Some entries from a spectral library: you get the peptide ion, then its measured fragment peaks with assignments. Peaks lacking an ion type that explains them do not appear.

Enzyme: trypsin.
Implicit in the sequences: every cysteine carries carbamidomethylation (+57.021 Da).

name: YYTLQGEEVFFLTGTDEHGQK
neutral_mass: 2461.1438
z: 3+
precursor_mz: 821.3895
187.072 = 4 (internal GE)
187.144 = 23 (internal TL-CO)
215.139 = 8 (internal TL)
242.150 = 6 (internal LQ)
265.117 = 7 (internal YT)
298.103 = 5 (internal GEE-H2O)
299.139 = 100 (a2)
315.132 = 5 (internal QGE)
316.114 = 6 (internal GEE)
327.134 = 34 (b2)
332.193 = 14 (y3)
410.171 = 30 (b3-H2O)
415.182 = 5 (internal GEEV)
428.181 = 24 (b3)
469.253 = 22 (y4)
523.258 = 5 (b4-H2O)
598.296 = 13 (y5)
713.325 = 7 (y6)
871.396 = 41 (y8)
954.414 = 5 (y9-H2O)
972.441 = 68 (y9)
973.433 = 36 (y9 isotope)
1066.468 = 6 (b9-NH3)
1068.500 = 6 (y19++)
1085.523 = 36 (y10)
1232.602 = 27 (y11)
1233.586 = 24 (y11 isotope)
1379.661 = 27 (y12)
1380.673 = 33 (y12 isotope)
1478.711 = 15 (y13)
Match confidence: very high

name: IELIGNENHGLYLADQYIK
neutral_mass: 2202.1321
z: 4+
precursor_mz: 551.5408
187.072 = 6 (internal AD)
199.180 = 23 (internal LI-CO)
215.139 = 63 (a2)
225.123 = 2 (b2-H2O)
227.175 = 3 (internal LI)
243.134 = 100 (b2)
244.093 = 28 (internal NE)
249.160 = 13 (internal LY-CO)
260.196 = 18 (y2)
277.153 = 4 (internal LY)
315.130 = 20 (internal ADQ)
356.218 = 39 (b3)
407.155 = 17 (internal DQY)
423.263 = 20 (y3)
469.302 = 4 (b4)
478.194 = 16 (internal ADQY)
533.313 = 5 (y4-H2O)
534.294 = 16 (y4-NH3)
666.347 = 45 (y5)
737.383 = 64 (y6)
752.387 = 5 (b7-NH3)
850.467 = 6 (y7)
1077.532 = 6 (b10)
1190.618 = 13 (b11)
1353.690 = 11 (b12)
Match confidence: very high

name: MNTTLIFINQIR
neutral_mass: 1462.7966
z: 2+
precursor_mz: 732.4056
101.071 = 11 (imm(Q))
104.053 = 34 (imm(M))
120.081 = 48 (imm(F))
175.119 = 14 (y1)
216.098 = 10 (internal NT)
246.090 = 36 (b2)
347.138 = 7 (b3)
430.174 = 9 (b4-H2O)
530.304 = 16 (y4)
643.385 = 30 (y5)
790.456 = 100 (y6)
903.537 = 76 (y7)
1016.619 = 38 (y8)
Match confidence: very high